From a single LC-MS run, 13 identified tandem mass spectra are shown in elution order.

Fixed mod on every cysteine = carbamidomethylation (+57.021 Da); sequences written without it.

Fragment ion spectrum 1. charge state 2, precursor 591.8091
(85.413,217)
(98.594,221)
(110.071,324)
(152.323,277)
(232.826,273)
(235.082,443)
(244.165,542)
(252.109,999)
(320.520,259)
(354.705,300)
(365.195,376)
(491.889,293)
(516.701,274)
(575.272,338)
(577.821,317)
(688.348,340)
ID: NHLHSVHNPK
Confidence in the match: high, 90%
Monoisotopic mass: 1181.6054 Da; Share of listed intensity explained: 52%; Bonds covered: 4 of 9; Measured neutral mass: 1181.604 Da; Stretches of unproven order: N1-H2, H4-V6, H7-N8, P9-K10
Labelled peaks:
| m/z | ion |
|---|---|
| 110.07 | Imm-H |
| 235.08 | b2-NH3 |
| 244.17 | y2 |
| 252.11 | b2 |
| 365.20 | b3 |
| 688.35 | b6 |

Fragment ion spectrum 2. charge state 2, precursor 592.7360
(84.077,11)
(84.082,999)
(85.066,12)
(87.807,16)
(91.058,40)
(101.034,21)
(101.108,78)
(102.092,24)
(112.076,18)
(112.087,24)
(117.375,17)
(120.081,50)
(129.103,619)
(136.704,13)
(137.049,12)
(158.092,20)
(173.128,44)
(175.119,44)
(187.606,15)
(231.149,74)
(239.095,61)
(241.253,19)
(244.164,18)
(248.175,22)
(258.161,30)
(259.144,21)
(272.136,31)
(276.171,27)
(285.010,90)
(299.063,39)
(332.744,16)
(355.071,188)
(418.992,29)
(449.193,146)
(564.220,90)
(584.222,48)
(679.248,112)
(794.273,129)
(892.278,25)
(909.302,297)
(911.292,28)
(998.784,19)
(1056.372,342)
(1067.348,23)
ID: KFDDDDCNR
Confidence in the match: very high, 99%
Monoisotopic mass: 1183.4564 Da; Share of listed intensity explained: 63%; Bonds covered: 7 of 8; Measured neutral mass: 1183.457 Da; Stretches of unproven order: C7-N8
Labelled peaks:
| m/z | ion |
|---|---|
| 84.08 | Imm-K-NH3 |
| 101.11 | a1 |
| 112.09 | Imm-R-NH3 |
| 120.08 | Imm-F |
| 158.09 | y1-NH3 |
| 175.12 | y1 |
| 248.18 | a2 |
| 258.16 | b2-H2O |
| 259.14 | b2-NH3 |
| 272.14 | y2-NH3 |
| 276.17 | b2 |
| 449.19 | y3 |
| 564.22 | y4 |
| 584.22 | p-NH3++ |
| 679.25 | y5 |
| 794.27 | y6 |
| 892.28 | y7-NH3 |
| 909.30 | y7 |
| 1056.37 | y8 |

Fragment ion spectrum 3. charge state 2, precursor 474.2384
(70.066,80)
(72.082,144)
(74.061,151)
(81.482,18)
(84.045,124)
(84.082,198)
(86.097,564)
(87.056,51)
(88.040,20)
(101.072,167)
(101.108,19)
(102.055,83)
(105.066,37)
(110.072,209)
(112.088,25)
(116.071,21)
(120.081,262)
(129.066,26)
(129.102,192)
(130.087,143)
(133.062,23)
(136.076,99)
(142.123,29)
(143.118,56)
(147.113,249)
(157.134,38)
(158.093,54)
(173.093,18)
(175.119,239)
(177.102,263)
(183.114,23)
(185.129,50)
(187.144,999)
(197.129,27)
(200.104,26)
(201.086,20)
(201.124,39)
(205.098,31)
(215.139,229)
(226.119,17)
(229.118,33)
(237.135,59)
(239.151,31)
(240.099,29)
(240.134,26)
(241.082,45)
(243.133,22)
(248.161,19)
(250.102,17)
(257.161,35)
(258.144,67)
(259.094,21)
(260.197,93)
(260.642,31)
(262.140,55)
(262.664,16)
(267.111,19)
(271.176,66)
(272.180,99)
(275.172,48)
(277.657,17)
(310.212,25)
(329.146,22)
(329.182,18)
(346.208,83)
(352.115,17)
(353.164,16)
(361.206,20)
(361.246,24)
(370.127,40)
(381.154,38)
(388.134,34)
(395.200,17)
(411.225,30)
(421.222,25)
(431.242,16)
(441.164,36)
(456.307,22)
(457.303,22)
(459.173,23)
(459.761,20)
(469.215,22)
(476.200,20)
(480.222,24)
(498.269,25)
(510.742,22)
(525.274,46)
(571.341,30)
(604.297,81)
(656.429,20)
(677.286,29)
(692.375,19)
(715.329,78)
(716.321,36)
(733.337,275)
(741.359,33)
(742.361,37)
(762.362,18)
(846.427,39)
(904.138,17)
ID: TLEEEAQK
Confidence in the match: very high, 99%
Monoisotopic mass: 946.4607 Da; Share of listed intensity explained: 57%; Bonds covered: 6 of 7; Measured neutral mass: 946.462 Da; Stretches of unproven order: none
Labelled peaks:
| m/z | ion |
|---|---|
| 74.06 | a1 |
| 84.05 | Imm-E-H2O |
| 84.08 | Imm-K-NH3 |
| 86.10 | Imm-L/I |
| 101.07 | Imm-Q |
| 101.11 | Imm-K |
| 102.06 | Imm-E |
| 129.10 | y1-H2O |
| 130.09 | y1-NH3 |
| 147.11 | y1 |
| 173.09 | internal EA-CO |
| 187.14 | a2 |
| 197.13 | b2-H2O |
| 200.10 | internal AQ |
| 201.09 | internal EA |
| 215.14 | b2 |
| 241.08 | internal EE-H2O |
| 243.13 | internal LE |
| 257.16 | y2-H2O |
| 258.14 | y2-NH3 |
| 259.09 | internal EE |
| 275.17 | y2 |
| 329.15 | internal EAQ |
| 329.18 | y3-NH3 |
| 346.21 | y3 |
| 370.13 | internal EEE-H2O |
| 388.13 | internal EEE |
| 459.17 | internal EEEA |
| 604.30 | y5 |
| 715.33 | y6-H2O |
| 716.32 | y6-NH3 |
| 733.34 | y6 |
| 846.43 | y7 |

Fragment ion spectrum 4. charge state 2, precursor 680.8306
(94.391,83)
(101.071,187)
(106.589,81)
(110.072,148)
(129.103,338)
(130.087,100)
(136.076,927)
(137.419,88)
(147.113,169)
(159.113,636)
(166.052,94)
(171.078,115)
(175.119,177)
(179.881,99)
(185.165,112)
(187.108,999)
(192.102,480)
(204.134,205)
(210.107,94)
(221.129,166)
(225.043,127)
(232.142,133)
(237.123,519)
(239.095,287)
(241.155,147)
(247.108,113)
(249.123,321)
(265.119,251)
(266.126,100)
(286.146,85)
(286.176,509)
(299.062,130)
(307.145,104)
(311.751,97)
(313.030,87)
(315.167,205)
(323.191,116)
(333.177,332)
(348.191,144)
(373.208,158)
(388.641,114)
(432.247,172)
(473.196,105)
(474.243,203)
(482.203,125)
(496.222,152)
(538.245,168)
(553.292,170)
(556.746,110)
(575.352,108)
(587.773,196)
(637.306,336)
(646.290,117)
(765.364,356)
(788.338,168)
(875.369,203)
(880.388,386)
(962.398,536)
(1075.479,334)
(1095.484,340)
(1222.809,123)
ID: SVVLSSHQESCK
Confidence in the match: very high, 99%
Monoisotopic mass: 1359.6453 Da; Share of listed intensity explained: 38%; Bonds covered: 8 of 11; Measured neutral mass: 1359.647 Da; Stretches of unproven order: H7-S10
Labelled peaks:
| m/z | ion |
|---|---|
| 101.07 | Imm-Q |
| 110.07 | Imm-H |
| 129.10 | y1-H2O |
| 130.09 | y1-NH3 |
| 147.11 | y1 |
| 159.11 | a2 |
| 187.11 | b2 |
| 286.18 | b3 |
| 307.15 | y2 |
| 473.20 | y8-NH3++ |
| 538.25 | y9++ |
| 587.77 | y10++ |
| 637.31 | y11++ |
| 788.34 | y6 |
| 875.37 | y7 |
| 962.40 | y8 |
| 1075.48 | y9 |
Looks chimeric with: YTSQDQYNQGR (2+), giving y1 175.12, y2 232.14, b2 265.12, y4 474.24, y6 765.36, y7 880.39, y9 1095.48

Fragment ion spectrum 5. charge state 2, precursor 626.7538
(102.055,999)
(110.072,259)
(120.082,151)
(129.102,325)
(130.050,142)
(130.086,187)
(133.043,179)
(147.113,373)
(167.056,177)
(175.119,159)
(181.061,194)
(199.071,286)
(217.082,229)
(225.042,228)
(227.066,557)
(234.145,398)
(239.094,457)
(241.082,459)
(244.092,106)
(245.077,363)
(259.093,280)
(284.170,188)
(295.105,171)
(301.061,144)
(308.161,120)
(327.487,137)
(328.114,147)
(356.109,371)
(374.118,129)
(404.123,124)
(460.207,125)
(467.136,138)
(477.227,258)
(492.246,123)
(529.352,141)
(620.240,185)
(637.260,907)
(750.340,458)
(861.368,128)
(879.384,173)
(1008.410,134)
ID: EDEELCNESK
Confidence in the match: very high, 99%
Monoisotopic mass: 1251.4925 Da; Share of listed intensity explained: 68%; Bonds covered: 7 of 9; Measured neutral mass: 1251.493 Da; Stretches of unproven order: E1-D2, N7-E8
Labelled peaks:
| m/z | ion |
|---|---|
| 102.06 | a1 |
| 129.10 | y1-H2O |
| 130.09 | y1-NH3 |
| 133.04 | Imm-C(cam) |
| 147.11 | y1 |
| 217.08 | a2 |
| 227.07 | b2-H2O |
| 234.15 | y2 |
| 241.08 | internal EE-H2O |
| 244.09 | internal NE |
| 245.08 | b2 |
| 259.09 | internal EE |
| 356.11 | b3-H2O |
| 374.12 | b3 |
| 404.12 | internal CNE |
| 460.21 | y4-NH3 |
| 477.23 | y4 |
| 620.24 | y5-NH3 |
| 637.26 | y5 |
| 750.34 | y6 |
| 861.37 | y7-H2O |
| 879.38 | y7 |

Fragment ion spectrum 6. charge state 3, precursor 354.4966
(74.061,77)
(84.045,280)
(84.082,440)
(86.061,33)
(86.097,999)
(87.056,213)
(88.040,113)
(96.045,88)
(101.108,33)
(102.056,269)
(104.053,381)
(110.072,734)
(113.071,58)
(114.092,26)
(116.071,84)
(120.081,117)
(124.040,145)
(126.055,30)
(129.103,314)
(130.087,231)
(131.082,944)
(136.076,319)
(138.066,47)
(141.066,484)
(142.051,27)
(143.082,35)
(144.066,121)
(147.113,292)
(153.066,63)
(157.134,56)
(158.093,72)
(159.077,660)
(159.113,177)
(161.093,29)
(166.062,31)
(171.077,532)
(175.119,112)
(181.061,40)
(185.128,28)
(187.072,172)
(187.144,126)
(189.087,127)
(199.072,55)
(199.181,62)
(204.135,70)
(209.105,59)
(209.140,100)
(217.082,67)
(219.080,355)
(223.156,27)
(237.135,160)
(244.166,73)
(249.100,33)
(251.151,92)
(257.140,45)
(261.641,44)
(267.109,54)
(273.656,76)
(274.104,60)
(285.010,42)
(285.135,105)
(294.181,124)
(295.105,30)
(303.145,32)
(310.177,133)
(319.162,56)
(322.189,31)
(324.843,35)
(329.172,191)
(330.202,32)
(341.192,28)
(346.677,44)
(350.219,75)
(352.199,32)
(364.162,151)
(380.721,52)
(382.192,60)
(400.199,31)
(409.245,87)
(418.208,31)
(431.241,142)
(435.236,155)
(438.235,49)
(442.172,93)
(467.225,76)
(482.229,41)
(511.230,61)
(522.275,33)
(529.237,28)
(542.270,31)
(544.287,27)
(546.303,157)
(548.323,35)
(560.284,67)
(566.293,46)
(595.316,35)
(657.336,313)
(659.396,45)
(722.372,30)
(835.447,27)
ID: SADMPEHFK
Confidence in the match: very high, 99%
Monoisotopic mass: 1060.4648 Da; Share of listed intensity explained: 48%; Bonds covered: 7 of 8; Measured neutral mass: 1060.468 Da; Stretches of unproven order: S1-A2
Labelled peaks:
| m/z | ion |
|---|---|
| 74.06 | y1++ |
| 84.05 | Imm-E-H2O |
| 84.08 | Imm-K-NH3 |
| 88.04 | Imm-D |
| 101.11 | Imm-K |
| 102.06 | Imm-E |
| 104.05 | Imm-M |
| 110.07 | Imm-H |
| 120.08 | Imm-F |
| 129.10 | y1-H2O |
| 130.09 | y1-NH3 |
| 131.08 | a2 |
| 141.07 | b2-H2O |
| 147.11 | y1 |
| 159.08 | b2 |
| 274.10 | b3 |
| 294.18 | y2 |
| 329.17 | y5++ |
| 364.16 | internal PEH |
| 431.24 | y3 |
| 511.23 | internal PEHF |
| 542.27 | y4-H2O |
| 560.28 | y4 |
| 657.34 | y5 |

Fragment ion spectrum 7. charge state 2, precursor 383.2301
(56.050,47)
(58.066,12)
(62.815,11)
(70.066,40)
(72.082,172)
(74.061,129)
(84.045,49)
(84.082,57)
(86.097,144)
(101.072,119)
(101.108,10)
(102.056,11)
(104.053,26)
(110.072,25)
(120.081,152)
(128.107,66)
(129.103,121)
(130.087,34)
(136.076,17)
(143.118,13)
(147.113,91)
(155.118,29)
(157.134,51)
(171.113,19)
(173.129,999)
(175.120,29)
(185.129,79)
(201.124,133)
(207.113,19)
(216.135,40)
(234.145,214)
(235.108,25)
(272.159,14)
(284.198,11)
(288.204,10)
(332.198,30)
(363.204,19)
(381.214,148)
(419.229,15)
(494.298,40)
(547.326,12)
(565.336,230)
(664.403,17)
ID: TVALFSK
Confidence in the match: very high, 99%
Monoisotopic mass: 764.4432 Da; Share of listed intensity explained: 86%; Bonds covered: 6 of 6; Measured neutral mass: 764.446 Da; Stretches of unproven order: none
Labelled peaks:
| m/z | ion |
|---|---|
| 72.08 | Imm-V |
| 74.06 | a1 |
| 84.08 | Imm-K-NH3 |
| 86.10 | Imm-L/I |
| 101.11 | Imm-K |
| 120.08 | Imm-F |
| 129.10 | y1-H2O |
| 130.09 | y1-NH3 |
| 143.12 | internal VA-CO |
| 147.11 | y1 |
| 157.13 | internal AL-CO |
| 171.11 | internal VA |
| 173.13 | a2 |
| 185.13 | internal AL |
| 201.12 | b2 |
| 207.11 | internal FS-CO |
| 216.14 | y2-H2O |
| 234.15 | y2 |
| 235.11 | internal FS |
| 272.16 | b3 |
| 284.20 | internal VAL |
| 332.20 | internal ALF |
| 363.20 | y3-H2O |
| 381.21 | y3 |
| 419.23 | internal ALFS |
| 494.30 | y4 |
| 547.33 | y5-H2O |
| 565.34 | y5 |
| 664.40 | y6 |

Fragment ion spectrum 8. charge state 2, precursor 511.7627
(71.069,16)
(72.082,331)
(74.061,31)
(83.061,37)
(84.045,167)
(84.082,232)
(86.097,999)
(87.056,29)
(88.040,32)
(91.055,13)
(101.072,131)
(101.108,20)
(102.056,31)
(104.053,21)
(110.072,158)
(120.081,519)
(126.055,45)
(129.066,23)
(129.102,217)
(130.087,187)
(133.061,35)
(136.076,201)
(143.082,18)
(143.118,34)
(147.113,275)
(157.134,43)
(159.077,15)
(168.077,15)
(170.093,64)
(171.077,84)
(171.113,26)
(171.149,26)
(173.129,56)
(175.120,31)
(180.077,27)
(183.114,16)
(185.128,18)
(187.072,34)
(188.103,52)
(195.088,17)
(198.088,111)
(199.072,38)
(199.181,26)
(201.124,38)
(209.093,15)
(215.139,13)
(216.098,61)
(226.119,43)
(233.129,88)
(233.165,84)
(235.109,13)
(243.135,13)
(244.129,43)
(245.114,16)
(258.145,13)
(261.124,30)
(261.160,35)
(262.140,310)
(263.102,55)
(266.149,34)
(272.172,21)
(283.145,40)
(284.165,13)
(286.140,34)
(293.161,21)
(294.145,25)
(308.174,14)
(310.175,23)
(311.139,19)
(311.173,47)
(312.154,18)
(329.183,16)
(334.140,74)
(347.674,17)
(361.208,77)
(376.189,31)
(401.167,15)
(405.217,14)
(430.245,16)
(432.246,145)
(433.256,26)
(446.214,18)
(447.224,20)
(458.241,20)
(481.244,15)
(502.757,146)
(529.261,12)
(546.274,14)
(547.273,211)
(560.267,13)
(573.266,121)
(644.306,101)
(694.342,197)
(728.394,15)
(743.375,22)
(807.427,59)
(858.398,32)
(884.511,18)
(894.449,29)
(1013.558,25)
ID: QSLFDAVDK
Confidence in the match: very high, 99%
Monoisotopic mass: 1021.5080 Da; Share of listed intensity explained: 77%; Bonds covered: 7 of 8; Measured neutral mass: 1021.511 Da; Stretches of unproven order: Q1-S2
Labelled peaks:
| m/z | ion |
|---|---|
| 72.08 | Imm-V |
| 84.05 | Imm-Q-NH3 |
| 84.08 | Imm-K-NH3 |
| 86.10 | Imm-L/I |
| 88.04 | Imm-D |
| 101.07 | a1 |
| 101.11 | Imm-K |
| 120.08 | Imm-F |
| 129.10 | y1-H2O |
| 130.09 | y1-NH3 |
| 143.12 | internal AV-CO |
| 147.11 | y1 |
| 159.08 | internal DA-CO |
| 171.11 | internal AV |
| 173.13 | internal SL-CO |
| 183.11 | internal SL-H2O |
| 187.07 | internal DA |
| 188.10 | a2 |
| 198.09 | b2-H2O |
| 199.07 | b2-NH3 |
| 201.12 | internal SL |
| 216.10 | b2 |
| 233.17 | internal LF-CO |
| 235.11 | internal FD-CO |
| 244.13 | y2-H2O |
| 245.11 | y2-NH3 |
| 261.16 | internal LF |
| 262.14 | y2 |
| 263.10 | internal FD |
| 286.14 | internal DAV |
| 311.17 | b3-H2O |
| 312.15 | b3-NH3 |
| 329.18 | b3 |
| 334.14 | internal FDA |
| 347.67 | y6++ |
| 361.21 | y3 |
| 376.19 | internal LFD |
| 401.17 | internal DAVD |
| 432.25 | y4 |
| 447.22 | internal LFDA |
| 458.24 | b4-H2O |
| 502.76 | p-H2O++ |
| 529.26 | y5-H2O |
| 547.27 | y5 |
| 573.27 | b5-H2O |
| 644.31 | b6-H2O |
| 694.34 | y6 |
| 743.38 | b7-H2O |
| 807.43 | y7 |
| 858.40 | b8-H2O |

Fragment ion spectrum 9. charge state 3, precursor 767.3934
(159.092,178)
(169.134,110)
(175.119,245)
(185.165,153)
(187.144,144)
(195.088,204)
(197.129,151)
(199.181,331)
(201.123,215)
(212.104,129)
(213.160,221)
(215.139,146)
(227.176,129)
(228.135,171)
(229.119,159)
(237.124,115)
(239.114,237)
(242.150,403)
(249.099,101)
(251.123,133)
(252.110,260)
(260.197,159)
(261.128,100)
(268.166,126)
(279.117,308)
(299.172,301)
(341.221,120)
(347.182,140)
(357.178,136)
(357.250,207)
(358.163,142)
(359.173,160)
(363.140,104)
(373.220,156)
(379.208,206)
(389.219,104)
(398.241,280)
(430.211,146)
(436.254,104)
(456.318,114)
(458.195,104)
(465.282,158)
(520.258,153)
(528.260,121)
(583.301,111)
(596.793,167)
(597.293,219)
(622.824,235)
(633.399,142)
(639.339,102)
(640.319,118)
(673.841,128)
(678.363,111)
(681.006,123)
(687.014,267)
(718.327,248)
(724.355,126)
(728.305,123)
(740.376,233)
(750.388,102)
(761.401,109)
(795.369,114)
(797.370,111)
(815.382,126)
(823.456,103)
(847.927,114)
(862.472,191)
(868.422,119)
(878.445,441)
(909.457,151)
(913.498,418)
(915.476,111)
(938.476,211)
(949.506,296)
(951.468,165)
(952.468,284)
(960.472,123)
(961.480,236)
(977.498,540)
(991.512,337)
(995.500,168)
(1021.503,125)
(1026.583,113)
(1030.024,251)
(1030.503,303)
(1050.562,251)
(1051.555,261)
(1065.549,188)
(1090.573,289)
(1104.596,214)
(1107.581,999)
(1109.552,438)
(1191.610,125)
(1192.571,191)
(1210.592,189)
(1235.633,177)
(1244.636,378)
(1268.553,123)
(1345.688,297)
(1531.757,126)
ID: LQHNLYWTHGTASLENLFR
Confidence in the match: very high, 99%
Monoisotopic mass: 2299.1498 Da; Share of listed intensity explained: 31%; Bonds covered: 11 of 18; Measured neutral mass: 2299.158 Da; Stretches of unproven order: L1-Q2, N4-L5, A12-L14, E15-F18
Labelled peaks:
| m/z | ion |
|---|---|
| 159.09 | Imm-W |
| 175.12 | y1 |
| 242.15 | b2 |
| 357.18 | internal LEN |
| 379.21 | b3 |
| 520.26 | b8-NH3++ |
| 528.26 | internal HNLY |
| 597.29 | b9++ |
| 622.82 | y11++ |
| 678.36 | y5 |
| 687.01 | y17+++ |
| 761.40 | p-H2O+++ |
| 847.93 | y14++ |
| 949.51 | y8 |
| 952.47 | y16-H2O++ |
| 961.48 | y16++ |
| 1021.50 | y17-NH3++ |
| 1030.02 | y17++ |
| 1050.56 | y9 |
| 1090.57 | y10-NH3 |
| 1107.58 | y10 |
| 1244.64 | y11 |
| 1345.69 | y12 |
| 1531.76 | y13 |

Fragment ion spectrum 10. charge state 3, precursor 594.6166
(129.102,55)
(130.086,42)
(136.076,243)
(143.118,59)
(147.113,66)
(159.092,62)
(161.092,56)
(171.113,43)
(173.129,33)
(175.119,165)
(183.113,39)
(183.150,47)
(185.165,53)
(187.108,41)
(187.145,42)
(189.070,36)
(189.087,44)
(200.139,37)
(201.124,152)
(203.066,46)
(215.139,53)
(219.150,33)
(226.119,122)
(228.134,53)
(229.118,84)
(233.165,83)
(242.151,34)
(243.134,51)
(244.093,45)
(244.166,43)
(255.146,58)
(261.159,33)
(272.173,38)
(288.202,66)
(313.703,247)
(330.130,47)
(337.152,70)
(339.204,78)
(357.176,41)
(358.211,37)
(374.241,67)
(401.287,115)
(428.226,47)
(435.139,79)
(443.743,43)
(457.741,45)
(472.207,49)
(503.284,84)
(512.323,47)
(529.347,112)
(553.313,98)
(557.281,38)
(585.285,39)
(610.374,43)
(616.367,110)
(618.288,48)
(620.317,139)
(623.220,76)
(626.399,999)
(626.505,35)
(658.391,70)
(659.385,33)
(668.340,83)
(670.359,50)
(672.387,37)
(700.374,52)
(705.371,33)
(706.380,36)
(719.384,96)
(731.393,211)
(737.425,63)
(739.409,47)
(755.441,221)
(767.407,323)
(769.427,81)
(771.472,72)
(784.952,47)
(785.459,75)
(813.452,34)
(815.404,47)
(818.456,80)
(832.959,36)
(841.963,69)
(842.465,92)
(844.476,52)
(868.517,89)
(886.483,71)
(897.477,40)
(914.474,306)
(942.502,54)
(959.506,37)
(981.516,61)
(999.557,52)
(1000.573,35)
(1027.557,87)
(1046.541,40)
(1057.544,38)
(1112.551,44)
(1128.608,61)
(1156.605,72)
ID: TSMGMDISDLDLENIK
Confidence in the match: high, 90%
Monoisotopic mass: 1780.8223 Da; Share of listed intensity explained: 12%; Bonds covered: 10 of 15; Measured neutral mass: 1780.828 Da; Stretches of unproven order: T1-S2, M3-D6, N14-I15
Labelled peaks:
| m/z | ion |
|---|---|
| 129.10 | y1-H2O |
| 130.09 | y1-NH3 |
| 147.11 | y1 |
| 161.09 | a2 |
| 189.09 | b2 |
| 374.24 | y3 |
| 503.28 | y4 |
| 616.37 | y5 |
| 623.22 | b6 |
| 731.39 | y6 |
| 844.48 | y7 |
| 959.51 | y8 |
| 1046.54 | y9 |

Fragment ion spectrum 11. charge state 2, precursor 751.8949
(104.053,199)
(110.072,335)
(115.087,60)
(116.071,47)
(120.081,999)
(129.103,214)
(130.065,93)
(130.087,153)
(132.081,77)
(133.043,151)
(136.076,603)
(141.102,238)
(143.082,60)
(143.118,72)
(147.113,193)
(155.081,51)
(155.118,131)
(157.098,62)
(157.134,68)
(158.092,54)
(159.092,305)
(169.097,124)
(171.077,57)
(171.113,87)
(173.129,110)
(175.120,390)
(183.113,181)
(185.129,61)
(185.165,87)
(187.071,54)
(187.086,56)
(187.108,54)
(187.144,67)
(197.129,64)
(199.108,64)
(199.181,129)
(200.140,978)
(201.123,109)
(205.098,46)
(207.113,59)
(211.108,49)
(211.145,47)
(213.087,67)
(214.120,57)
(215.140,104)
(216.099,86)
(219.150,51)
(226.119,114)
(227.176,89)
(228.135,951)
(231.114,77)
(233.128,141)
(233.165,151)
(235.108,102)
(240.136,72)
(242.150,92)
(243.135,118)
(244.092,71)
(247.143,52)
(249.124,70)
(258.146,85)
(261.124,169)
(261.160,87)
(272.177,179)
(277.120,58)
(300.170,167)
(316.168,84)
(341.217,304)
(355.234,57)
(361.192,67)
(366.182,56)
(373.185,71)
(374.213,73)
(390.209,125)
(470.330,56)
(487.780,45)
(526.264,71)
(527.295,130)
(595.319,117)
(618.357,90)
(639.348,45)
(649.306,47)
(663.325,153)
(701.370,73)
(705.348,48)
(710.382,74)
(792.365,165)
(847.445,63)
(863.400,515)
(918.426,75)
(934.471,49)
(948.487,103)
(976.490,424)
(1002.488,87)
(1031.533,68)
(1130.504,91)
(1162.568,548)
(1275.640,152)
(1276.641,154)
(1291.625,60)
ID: NIIWIAECISQR
Confidence in the match: very high, 99%
Monoisotopic mass: 1501.7711 Da; Share of listed intensity explained: 39%; Bonds covered: 8 of 11; Measured neutral mass: 1501.775 Da; Stretches of unproven order: N1-I2, C8-I9, S10-Q11
Labelled peaks:
| m/z | ion |
|---|---|
| 133.04 | Imm-C(cam) |
| 158.09 | y1-NH3 |
| 159.09 | Imm-W |
| 175.12 | y1 |
| 200.14 | a2 |
| 211.11 | b2-NH3 |
| 228.14 | b2 |
| 341.22 | b3 |
| 373.19 | y3-NH3 |
| 390.21 | y3 |
| 527.30 | b4 |
| 663.33 | y5 |
| 792.37 | y6 |
| 863.40 | y7 |
| 976.49 | y8 |
| 1162.57 | y9 |
| 1275.64 | y10 |
| 1276.64 | y10 13C |

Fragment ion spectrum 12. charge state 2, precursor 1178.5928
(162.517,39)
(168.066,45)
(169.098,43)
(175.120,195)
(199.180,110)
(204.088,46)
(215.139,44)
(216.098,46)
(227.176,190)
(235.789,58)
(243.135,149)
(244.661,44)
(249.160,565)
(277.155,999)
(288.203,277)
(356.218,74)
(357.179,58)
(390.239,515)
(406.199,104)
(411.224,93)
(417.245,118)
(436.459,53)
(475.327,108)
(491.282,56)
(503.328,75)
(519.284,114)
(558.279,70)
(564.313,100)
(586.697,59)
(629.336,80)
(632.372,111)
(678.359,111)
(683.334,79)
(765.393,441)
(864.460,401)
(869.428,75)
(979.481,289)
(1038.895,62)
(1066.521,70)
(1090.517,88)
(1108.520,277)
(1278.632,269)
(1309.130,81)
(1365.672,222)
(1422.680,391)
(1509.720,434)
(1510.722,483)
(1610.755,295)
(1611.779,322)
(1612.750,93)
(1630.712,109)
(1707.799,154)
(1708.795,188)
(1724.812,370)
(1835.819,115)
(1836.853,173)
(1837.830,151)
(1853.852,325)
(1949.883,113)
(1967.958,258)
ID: YIILENTSGSVAEDVSNFEIR
Confidence in the match: very high, 99%
Monoisotopic mass: 2355.1594 Da; Share of listed intensity explained: 81%; Bonds covered: 18 of 20; Measured neutral mass: 2355.171 Da; Stretches of unproven order: Y1-I2, V11-A12
Labelled peaks:
| m/z | ion |
|---|---|
| 175.12 | y1 |
| 199.18 | internal II-CO |
| 215.14 | internal LE-CO |
| 216.10 | internal NT |
| 227.18 | internal II |
| 243.14 | internal LE |
| 249.16 | a2 |
| 277.16 | b2 |
| 288.20 | y2 |
| 356.22 | internal ILE |
| 357.18 | internal LEN |
| 390.24 | b3 |
| 417.25 | y3 |
| 475.33 | a4 |
| 503.33 | b4 |
| 564.31 | y4 |
| 632.37 | b5 |
| 678.36 | y5 |
| 683.33 | y12++ |
| 765.39 | y6 |
| 864.46 | y7 |
| 979.48 | y8 |
| 1090.52 | y9-H2O |
| 1108.52 | y9 |
| 1278.63 | y11 |
| 1365.67 | y12 |
| 1422.68 | y13 |
| 1509.72 | y14 |
| 1510.72 | y14 13C |
| 1610.76 | y15 |
| 1707.80 | y16-NH3 |
| 1708.80 | y16-NH3 13C |
| 1724.81 | y16 |
| 1835.82 | y17-H2O |
| 1836.85 | y17-NH3 |
| 1853.85 | y17 |
| 1949.88 | y18-NH3 |

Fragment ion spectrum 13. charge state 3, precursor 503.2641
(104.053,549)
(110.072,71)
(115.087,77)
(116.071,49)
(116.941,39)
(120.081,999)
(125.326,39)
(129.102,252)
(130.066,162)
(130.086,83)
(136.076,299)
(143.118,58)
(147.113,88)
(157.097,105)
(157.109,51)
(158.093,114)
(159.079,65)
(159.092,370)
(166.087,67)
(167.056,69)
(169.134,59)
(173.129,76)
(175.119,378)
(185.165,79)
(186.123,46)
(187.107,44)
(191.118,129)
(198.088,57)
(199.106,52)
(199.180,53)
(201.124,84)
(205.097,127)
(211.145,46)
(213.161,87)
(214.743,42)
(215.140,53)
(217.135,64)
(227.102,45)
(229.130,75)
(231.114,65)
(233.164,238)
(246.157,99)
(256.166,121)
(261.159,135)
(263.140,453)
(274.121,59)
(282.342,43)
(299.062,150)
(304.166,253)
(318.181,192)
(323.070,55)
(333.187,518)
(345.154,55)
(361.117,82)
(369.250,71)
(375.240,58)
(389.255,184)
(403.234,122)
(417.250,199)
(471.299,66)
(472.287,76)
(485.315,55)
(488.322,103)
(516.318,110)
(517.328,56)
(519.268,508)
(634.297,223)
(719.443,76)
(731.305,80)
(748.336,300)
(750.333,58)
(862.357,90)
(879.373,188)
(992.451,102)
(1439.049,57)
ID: IFGVVLMNDWSAR
Confidence in the match: very high, 99%
Monoisotopic mass: 1506.7653 Da; Share of listed intensity explained: 69%; Bonds covered: 11 of 12; Measured neutral mass: 1506.770 Da; Stretches of unproven order: I1-F2
Labelled peaks:
| m/z | ion |
|---|---|
| 104.05 | Imm-M |
| 120.08 | Imm-F |
| 129.10 | internal GV-CO |
| 157.10 | internal GV |
| 157.11 | y1-H2O |
| 158.09 | y1-NH3 |
| 159.09 | Imm-W |
| 175.12 | y1 |
| 185.17 | internal VL-CO |
| 205.10 | internal FG |
| 213.16 | internal VL |
| 229.13 | y2-NH3 |
| 233.16 | a2 |
| 246.16 | y2 |
| 256.17 | internal GVV |
| 261.16 | b2 |
| 274.12 | internal WS |
| 304.17 | internal FGV |
| 318.18 | b3 |
| 333.19 | y3 |
| 345.15 | internal WSA |
| 361.12 | internal MND |
| 369.25 | internal GVVL |
| 389.26 | a4 |
| 403.23 | internal FGVV |
| 417.25 | b4 |
| 488.32 | a5 |
| 516.32 | b5 |
| 519.27 | y4 |
| 634.30 | y5 |
| 731.31 | y6-NH3 |
| 748.34 | y6 |
| 862.36 | y7-NH3 |
| 879.37 | y7 |
| 992.45 | y8 |

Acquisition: The sample was digested using trypsin. Fragmentation mode: HCD.